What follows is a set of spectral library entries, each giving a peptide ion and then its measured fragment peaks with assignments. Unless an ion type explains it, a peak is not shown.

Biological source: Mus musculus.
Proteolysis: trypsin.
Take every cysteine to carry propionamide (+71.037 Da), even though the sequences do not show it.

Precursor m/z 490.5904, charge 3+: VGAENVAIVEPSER
102.0550 173 imm E
129.1023 160 a2+
175.1196 319 y1+
244.6260 163 y4++
391.1939 150 y3+
471.2187 203 b5+
488.2455 999 y4+
570.2878 176 b6+
617.2883 331 y5+
624.3035 159 b7-NH3+
641.3254 134 b7+
716.3542 431 y6+
829.4457 260 y7+
Match probability: 0.99

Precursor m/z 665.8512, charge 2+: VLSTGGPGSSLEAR
185.1647 999 a2+
189.0866 111 int. ST
201.1222 66 int. LS
212.1012 50 int. GGP
213.1593 718 b2+
246.1553 213 y2+
282.1797 68 b3-H2O+
300.1909 144 b3+
303.1287 75 int. STGG
345.1768 43 int. GSSL
357.1839 56 y3-H2O+
375.1951 62 y3+
383.2289 131 b4-H2O+
408.7137 175 y8++
437.2221 103 y9++
488.2831 79 y4+
516.2585 61 y11++
559.7751 76 y12++
575.3126 125 y5+
616.3101 80 y13++
657.3439 129 p-NH3++
662.3388 71 y6+
816.4190 501 y8+
873.4365 290 y9+
930.4614 427 y10+
1031.4969 182 y11+
1118.5470 463 y12+
Match probability: 0.99

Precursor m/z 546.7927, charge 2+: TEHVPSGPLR
84.0446 14 imm E-H2O
86.0968 31 imm L/I
102.0553 14 imm E
110.0713 244 imm H
155.0811 47 int. GP
175.1183 59 y1+
185.0912 18 int. PS
203.1018 51 a2+
209.1394 190 int. HV-CO
237.1342 223 int. HV
249.0988 13 int. EH-H2O
267.1078 37 int. EH
350.1449 70 b3-H2O+
368.1556 604 b3+
431.7499 69 y8++
439.2302 80 a4+
467.2252 135 b4+
529.3085 15 y5+
608.3491 15 y6-H2O+
609.3346 32 y6-NH3+
626.3602 999 y6+
725.4297 140 y7+
862.4918 53 y8+
Match probability: 0.99